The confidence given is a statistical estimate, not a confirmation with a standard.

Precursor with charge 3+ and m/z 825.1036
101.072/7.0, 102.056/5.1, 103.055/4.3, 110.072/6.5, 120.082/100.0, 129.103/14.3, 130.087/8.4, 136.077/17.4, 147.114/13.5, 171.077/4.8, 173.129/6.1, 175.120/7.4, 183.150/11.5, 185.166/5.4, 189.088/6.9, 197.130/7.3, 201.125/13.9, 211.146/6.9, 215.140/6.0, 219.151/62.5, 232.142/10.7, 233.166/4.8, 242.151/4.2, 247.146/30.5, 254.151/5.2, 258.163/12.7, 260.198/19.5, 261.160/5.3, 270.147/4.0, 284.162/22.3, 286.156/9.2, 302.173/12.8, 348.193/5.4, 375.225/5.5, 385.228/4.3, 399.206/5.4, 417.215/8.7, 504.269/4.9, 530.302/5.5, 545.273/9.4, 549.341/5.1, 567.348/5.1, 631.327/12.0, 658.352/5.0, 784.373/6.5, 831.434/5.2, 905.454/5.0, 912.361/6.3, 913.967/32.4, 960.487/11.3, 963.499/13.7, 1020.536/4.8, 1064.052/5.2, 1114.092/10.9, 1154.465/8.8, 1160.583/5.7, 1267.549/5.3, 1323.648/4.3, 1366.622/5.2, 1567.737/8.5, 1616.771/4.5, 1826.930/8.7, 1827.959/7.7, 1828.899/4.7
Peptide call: FVTSIVPITNAFNETTLVEDLK + a sodium ion in place of a proton (+21.982 Da) (site open), probability 40%
Measured neutral mass: 2472.289 Da
Interpreted peaks:
102.056  Imm-E
120.082  Imm-F
129.103  y1-H2O
130.087  y1-NH3
147.114  y1
171.077  internal TS-H2O
173.129  internal VT-CO
183.150  internal PI-CO
189.088  internal TS
197.130  internal VP
201.125  internal VT
211.146  internal PI
215.140  internal IT
219.151  a2
247.146  b2
260.198  y2
302.173  y5 2+
348.193  b3
375.225  y3
417.215  b4-H2O
504.269  y4
530.302  b5-H2O
905.454  y16-NH3 2+
913.967  y16 2+
963.499  y17 2+
1114.092  y20 2+
1826.930  y16

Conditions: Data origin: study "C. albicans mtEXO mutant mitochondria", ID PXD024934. Organism: Candida albicans. Conditions of this sample: material: isolated mitochondria; extract: FASP trypsin digest. The digestion used trypsin. Fragment spectra were generated by HCD and measured on LTQ Orbitrap Elite.